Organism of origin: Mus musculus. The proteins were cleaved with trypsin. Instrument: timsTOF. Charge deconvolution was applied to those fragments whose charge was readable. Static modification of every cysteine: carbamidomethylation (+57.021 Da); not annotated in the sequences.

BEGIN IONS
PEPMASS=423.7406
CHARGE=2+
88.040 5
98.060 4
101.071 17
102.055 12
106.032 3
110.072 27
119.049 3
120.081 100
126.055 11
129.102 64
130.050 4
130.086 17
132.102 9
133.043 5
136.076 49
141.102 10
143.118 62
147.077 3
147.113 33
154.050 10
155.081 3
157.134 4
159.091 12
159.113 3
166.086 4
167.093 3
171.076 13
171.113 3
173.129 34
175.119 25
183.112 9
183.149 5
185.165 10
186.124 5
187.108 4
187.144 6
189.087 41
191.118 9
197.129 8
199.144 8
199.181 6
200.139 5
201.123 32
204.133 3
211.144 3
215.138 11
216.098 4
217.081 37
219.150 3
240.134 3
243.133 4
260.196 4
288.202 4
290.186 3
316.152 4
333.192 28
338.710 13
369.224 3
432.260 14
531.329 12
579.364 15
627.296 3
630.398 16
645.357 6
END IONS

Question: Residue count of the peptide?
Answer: 7 amino acid residues.

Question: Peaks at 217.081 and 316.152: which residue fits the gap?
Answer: The gap amounts to 99.071; the matching residue is valine (V) at residue mass 99.068.

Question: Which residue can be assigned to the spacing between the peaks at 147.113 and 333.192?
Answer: The peaks are 186.079 apart, matching tryptophan (W) with residue mass 186.079.

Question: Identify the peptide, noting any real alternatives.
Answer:
- SEVVVWK (99%)

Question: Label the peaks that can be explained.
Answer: y(1)-H2O at 129.102, a(2) at 189.087, b(2) at 217.081, y(1) at 147.113, y(2) at 333.192, y(1)-NH3 at 130.086, y(5) at 630.398, y(3) at 432.260, W immonium at 159.091, E immonium at 102.055, y(4) at 531.329, b(3) at 316.152

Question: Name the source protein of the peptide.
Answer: Sulfhydryl oxidase 2 (Qsox2, Q3TMX7), residues 303 to 309.

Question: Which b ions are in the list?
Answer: b2 and b3.